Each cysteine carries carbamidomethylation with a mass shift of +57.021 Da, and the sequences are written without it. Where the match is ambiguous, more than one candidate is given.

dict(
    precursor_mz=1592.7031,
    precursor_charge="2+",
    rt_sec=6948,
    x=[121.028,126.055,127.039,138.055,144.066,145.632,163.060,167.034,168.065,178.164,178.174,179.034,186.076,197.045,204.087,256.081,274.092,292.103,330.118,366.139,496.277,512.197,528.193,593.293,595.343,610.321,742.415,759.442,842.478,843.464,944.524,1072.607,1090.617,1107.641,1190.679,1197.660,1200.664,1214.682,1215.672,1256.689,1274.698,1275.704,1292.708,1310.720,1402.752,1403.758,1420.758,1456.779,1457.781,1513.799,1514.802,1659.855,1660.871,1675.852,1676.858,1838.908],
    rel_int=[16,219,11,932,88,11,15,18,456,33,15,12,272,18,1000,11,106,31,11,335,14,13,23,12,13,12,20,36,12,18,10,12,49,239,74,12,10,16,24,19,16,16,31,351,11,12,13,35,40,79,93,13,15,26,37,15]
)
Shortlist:
- VLTLANFTTK carrying about 2077 Da of N-glycan of unsettled composition - 90%
Peak annotations: [(496.277, "y4"), (610.321, "y5"), (759.442, "b7"), (593.293, "y5-NH3"), (595.343, "b6-NH3"), (742.415, "b7-NH3"), (842.478, "b8-H2O"), (843.464, "b8-NH3"), (944.524, "b9-NH3"), (138.055, "HexNAc fragment oxonium"), (144.066, "HexNAc fragment oxonium"), (168.065, "HexNAc-2H2O oxonium"), (186.076, "HexNAc-H2O oxonium"), (204.087, "HexNAc oxonium"), (366.139, "HexHexNAc oxonium"), (512.197, "HexHexNAcFuc oxonium"), (528.193, "Hex2HexNAc oxonium"), (1107.641, "Y0"), (1310.720, "Y1"), (1456.779, "Y1+Fuc"), (1513.799, "Y2"), (1659.855, "Y2+Fuc"), (1675.852, "Y3"), (1457.781, "Y1+Fuc isotope"), (1514.802, "Y2 isotope"), (1660.871, "Y2+Fuc isotope"), (1676.858, "Y3 isotope")]

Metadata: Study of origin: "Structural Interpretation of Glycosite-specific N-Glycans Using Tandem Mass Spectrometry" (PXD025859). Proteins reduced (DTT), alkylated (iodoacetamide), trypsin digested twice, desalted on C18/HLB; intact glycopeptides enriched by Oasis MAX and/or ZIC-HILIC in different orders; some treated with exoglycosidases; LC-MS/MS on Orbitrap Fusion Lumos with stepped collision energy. Experimental condition: organism: Mus musculus; material: brain; treatment: untreated; extract: C18 desalting, MAX then HILIC glycopeptide enrichment. The protease here was trypsin. Mass spectrometer Orbitrap Fusion Lumos, fragmentation HCD.